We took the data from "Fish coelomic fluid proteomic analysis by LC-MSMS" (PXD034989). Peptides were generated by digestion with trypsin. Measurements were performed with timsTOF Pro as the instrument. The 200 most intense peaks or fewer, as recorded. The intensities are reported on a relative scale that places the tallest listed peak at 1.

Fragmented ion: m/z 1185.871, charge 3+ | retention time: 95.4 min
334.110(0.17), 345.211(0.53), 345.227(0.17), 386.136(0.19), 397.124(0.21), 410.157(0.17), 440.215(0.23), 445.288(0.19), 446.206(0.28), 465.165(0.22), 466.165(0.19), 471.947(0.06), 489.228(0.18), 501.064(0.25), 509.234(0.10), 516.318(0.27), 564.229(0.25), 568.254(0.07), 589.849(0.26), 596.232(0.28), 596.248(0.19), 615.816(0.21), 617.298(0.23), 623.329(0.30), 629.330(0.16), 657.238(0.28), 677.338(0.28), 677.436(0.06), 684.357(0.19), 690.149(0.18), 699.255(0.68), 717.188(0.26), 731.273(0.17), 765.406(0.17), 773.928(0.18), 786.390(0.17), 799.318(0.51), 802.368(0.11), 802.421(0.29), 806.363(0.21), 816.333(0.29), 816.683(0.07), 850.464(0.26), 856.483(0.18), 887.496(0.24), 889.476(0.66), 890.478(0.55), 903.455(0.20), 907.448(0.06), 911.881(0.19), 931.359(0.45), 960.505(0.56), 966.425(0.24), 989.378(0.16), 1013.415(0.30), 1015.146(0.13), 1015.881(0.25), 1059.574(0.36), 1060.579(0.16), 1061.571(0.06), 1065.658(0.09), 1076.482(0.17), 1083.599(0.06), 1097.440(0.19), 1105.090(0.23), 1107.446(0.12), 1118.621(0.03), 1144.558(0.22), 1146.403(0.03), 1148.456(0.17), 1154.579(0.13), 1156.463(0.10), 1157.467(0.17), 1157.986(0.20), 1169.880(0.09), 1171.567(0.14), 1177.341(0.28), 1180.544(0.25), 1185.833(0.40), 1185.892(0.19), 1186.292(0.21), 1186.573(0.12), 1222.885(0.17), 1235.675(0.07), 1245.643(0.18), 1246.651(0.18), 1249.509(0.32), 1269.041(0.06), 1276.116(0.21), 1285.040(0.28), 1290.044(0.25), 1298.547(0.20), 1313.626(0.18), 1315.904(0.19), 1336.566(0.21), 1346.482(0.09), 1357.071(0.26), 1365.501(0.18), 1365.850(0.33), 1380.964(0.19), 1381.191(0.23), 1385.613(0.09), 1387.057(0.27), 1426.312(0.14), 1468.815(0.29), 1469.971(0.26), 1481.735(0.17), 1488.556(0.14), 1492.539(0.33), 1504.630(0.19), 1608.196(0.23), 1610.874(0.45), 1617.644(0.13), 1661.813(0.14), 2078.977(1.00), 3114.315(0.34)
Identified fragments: y3 345.211; internal SFDD 465.165; b5 596.232; y12^2 623.329; y7-NH3 684.357; y8 802.421; b7 816.333; y9 889.476; y9 iso1 890.478; b8 931.359; y10 960.505; y11 1059.574; y11 iso1 1060.579; y12 1245.643; y12 iso1 1246.651; y24-NH3^2 1276.116; b12-H2O 1346.482; y20 2078.977
First choice: GIDM[Oxidation]YGYDGNDFLSFDDVNGVWVASTDAAVPTK [fairly high]
Chemical formula: C158H227N37O55S; Monoisotopic mass: 3554.5824 Da; Explained intensity: 25%; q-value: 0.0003; Neutral mass: 3554.591 Da